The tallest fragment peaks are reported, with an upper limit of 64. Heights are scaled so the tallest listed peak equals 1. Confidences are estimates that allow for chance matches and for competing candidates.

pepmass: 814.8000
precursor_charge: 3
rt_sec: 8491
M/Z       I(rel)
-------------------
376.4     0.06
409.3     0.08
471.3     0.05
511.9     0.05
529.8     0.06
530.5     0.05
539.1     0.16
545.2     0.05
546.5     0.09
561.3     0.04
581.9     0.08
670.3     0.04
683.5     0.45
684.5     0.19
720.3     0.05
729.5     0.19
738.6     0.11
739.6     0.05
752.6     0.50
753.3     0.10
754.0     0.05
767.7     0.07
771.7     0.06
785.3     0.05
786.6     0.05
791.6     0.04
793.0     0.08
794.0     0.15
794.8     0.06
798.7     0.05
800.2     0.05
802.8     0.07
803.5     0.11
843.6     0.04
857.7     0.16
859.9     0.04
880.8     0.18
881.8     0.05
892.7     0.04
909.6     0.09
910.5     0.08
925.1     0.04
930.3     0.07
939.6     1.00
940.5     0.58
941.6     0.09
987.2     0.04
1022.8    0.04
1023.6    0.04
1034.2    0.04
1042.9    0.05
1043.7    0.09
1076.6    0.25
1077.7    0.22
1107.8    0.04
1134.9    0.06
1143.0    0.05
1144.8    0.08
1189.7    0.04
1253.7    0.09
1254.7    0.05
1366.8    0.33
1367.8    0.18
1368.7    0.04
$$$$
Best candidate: [TMT6plex]-QILVPELC[Carbamidomethyl]AIHPIPASLWR
Reliability: firm
Not ruled out: none close
Modified residues: a TMT 6/10/11-plex tag on the N-terminus and carbamidomethylation on C8; Intensity explained: 64%; Bond coverage: 10 of 18; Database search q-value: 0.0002; Neutral mass: 2441.378 Da; Order not shown by the fragments: Q1-I2, L3-V4, P5-E6, C8-A9, P12-I13, P14-A15, S16-W18
Peak identities: 939.6 [y8], 940.5 [y8 13C], 752.6 [b11++], 683.5 [b4], 1366.8 [b10], 1076.6 [y9], 1077.7 [y9 13C], 729.5 [y6], 684.5 [b4 13C], 1367.8 [b10 13C], 880.8 [y15++], 539.1 [y9++], 857.7 [b13++], 1253.7 [b9], 909.6 [b6], 1134.9 [b18++], 1254.7 [b9 13C], 471.3 [b2], 1022.8 [b7], 1189.7 [y10], 561.3 [y4]

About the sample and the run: The analysed material came from Homo sapiens. The enzyme used for digestion was trypsin. The spectra come from Orbitrap Fusion Lumos, and fragmentation was by CID. Expect fragment mass errors of up to 0.5 m/z.